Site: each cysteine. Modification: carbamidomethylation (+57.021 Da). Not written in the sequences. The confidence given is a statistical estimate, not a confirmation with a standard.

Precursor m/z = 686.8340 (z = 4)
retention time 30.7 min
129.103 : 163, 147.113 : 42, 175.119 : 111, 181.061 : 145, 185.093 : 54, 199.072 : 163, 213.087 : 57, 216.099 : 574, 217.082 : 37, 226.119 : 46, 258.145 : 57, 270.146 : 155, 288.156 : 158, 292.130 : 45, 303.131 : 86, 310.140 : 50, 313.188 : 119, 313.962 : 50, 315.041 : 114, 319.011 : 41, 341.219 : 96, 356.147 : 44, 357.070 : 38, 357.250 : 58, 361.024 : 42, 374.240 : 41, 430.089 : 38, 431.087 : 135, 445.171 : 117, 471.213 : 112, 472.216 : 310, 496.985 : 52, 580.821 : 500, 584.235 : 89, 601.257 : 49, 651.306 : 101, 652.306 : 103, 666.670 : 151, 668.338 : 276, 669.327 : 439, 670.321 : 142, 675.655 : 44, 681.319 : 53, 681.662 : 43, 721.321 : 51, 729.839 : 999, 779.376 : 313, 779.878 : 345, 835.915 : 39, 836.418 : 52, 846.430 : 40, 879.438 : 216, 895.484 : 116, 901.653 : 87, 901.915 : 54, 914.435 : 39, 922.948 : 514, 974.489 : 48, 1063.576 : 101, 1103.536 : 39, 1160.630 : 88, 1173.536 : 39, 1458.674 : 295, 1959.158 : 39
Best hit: AEQAERSQSSIVPEEEQAANKGEEK (0.90)
Mods: none
Calculated mass: 2743.2897 Da
Observed mass: 2743.307 Da
Peak assignments: 147.113 y1 | 846.430 y8 | 974.489 y9 | 1103.536 y10 | 681.319 y12^2 | 1458.674 y13 | 729.839 y13^2 | 779.376 y14^2 | 835.915 y15^2 | 879.438 y16^2 | 922.948 y17^2 | 129.103 y1-H2O | 258.145 y2-H2O | 721.321 y13-NH3^2 | 914.435 y17-NH3^2 | 270.146 internal SSI-H2O | 288.156 internal SSI | 303.131 internal SQS | 356.147 internal PEE | 779.878 y14^2 iso1 | 836.418 y15^2 iso1

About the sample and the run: The sample derives from Homo sapiens. Fragmented by HCD.